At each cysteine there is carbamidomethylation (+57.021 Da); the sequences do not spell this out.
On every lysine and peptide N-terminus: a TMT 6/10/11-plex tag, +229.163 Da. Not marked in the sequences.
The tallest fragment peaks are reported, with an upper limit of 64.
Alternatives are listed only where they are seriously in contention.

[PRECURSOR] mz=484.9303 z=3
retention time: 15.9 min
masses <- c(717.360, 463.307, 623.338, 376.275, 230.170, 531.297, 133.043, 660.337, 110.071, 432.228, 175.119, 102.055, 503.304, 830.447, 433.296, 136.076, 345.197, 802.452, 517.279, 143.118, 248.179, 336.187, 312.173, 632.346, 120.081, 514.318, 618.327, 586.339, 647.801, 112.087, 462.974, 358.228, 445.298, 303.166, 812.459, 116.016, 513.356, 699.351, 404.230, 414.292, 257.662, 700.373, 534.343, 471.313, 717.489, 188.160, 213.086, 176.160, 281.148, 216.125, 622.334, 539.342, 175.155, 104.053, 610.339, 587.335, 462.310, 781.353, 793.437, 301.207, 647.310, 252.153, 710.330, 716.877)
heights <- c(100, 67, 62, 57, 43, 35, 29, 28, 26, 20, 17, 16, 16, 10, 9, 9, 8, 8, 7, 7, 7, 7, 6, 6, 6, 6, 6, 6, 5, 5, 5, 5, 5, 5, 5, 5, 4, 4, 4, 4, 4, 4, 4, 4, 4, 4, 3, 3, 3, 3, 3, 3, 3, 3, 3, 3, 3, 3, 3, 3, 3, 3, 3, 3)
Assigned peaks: 102.055: E immonium; 133.043: C(cam) immonium; 230.170: whole tag; 303.166: y3-H2O++; 312.173: y3++; 345.197: b1; 376.275: y1; 404.230: a2; 432.228: b2; 445.298: y2-H2O; 463.307: y2; 503.304: a3; 531.297: b3; 623.338: y3; 632.346: a4; 660.337: b4; 699.351: b5-H2O; 717.360: b5; 793.437: y5; 802.452: a6; 830.447: b6
Top hit: DSVEGICSK (99%)
Modifications: only the fixed ones
Molecular formula: C55[13C]8H107N13[15N]2O21S
Calculated monoisotopic mass: 1451.7696 Da
Precursor error: -0.3 ppm
Share of listed intensity explained: 70%
Species: Gallus gallus
Neutral mass: 1451.769 Da

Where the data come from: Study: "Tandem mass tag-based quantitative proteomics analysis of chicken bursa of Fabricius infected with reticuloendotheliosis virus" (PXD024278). The analysed material came from Gallus gallus. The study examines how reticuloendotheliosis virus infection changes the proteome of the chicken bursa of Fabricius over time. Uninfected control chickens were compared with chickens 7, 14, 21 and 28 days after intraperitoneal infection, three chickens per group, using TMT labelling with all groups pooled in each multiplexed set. Conditions of this sample: strain: specific-pathogen-free chicken; material: bursa of Fabricius; fraction: 5. The protein sample was treated with trypsin for digestion. The instrument in this experiment was Q Exactive Plus; ions were fragmented by HCD.